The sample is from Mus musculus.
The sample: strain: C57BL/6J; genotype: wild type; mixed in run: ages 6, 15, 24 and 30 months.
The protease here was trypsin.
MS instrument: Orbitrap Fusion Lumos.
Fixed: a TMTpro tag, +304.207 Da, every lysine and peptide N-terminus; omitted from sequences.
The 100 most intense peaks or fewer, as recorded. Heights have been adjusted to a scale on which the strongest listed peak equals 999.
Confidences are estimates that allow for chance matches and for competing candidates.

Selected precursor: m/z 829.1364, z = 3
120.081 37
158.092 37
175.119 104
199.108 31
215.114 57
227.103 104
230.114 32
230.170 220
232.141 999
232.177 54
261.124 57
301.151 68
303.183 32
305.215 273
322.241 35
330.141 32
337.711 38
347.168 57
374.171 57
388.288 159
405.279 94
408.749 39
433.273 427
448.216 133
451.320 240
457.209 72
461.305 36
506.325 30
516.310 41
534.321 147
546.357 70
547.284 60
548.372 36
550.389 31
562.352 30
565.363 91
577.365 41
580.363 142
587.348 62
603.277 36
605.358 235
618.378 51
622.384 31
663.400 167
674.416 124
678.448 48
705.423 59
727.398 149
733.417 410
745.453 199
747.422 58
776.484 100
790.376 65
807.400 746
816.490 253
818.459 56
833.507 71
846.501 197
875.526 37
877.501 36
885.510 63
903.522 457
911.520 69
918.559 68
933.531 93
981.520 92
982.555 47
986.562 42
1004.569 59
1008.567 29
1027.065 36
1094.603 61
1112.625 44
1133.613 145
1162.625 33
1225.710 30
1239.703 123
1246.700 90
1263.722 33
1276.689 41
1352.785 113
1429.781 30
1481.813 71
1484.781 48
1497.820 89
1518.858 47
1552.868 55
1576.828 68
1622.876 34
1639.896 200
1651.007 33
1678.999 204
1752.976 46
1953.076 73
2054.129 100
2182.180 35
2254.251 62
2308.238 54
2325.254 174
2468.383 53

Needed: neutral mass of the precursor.
2484.387 Da, the result of (m/z minus 1.00728) times 3.

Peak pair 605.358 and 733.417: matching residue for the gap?
The two peaks differ by 128.059; this matches glutamine (Q), residue mass 128.059.

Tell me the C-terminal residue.
R, that is, arginine.

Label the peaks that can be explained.
y(1) +R 175.119, y(2) +G 232.141, y(3) +D 347.168, y(4) +T 448.216, y(5) +V 547.284, y(7) +PY 807.400, y(8) +K 1239.703, y(9) +L 1352.785, y(11) +AE 1552.868, y(12) +S 1639.896, y(13) +I 1752.976, y(16)^2 +TAQ 1027.065, b(1) +Q 433.273, b(2) +T 534.321, b(3) +A 605.358, b(4) +Q 733.417, b(5) +I 846.501, b(6) +S 933.531, b(7) +A 1004.569, b(8) +E 1133.613, b(9) +L 1246.700, b(10) +K 1678.999, b(15) 2254.251, y(1)-17 158.092, y(2)-17 215.114, y(3)-17 330.141, y(7)-17 790.376, y(12)-17 1622.876, b(2)-18 516.310, b(3)-18 587.348, b(7)-18 986.562, a(1) 405.279, a(2) 506.325, a(3) 577.365, a(4) 705.423, a(10) 1651.007, int PY 261.124, int TAQ 301.151, intact tag 305.215

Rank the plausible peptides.
QTAQISAELKPYVTDGR (0.99)

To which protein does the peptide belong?
Oxidoreductase NAD-binding domain-containing protein 1 (Oxnad1, Q8VE38), residues 247 to 263.

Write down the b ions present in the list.
b1, b2, b3, b4, b5, b6, b7, b8, b9, b10 and b15.

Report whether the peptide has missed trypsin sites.
No missed cleavages.

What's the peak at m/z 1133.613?
m/z 1133.613: b(8), the first 8 residues (QTAQISAE), charge 1+.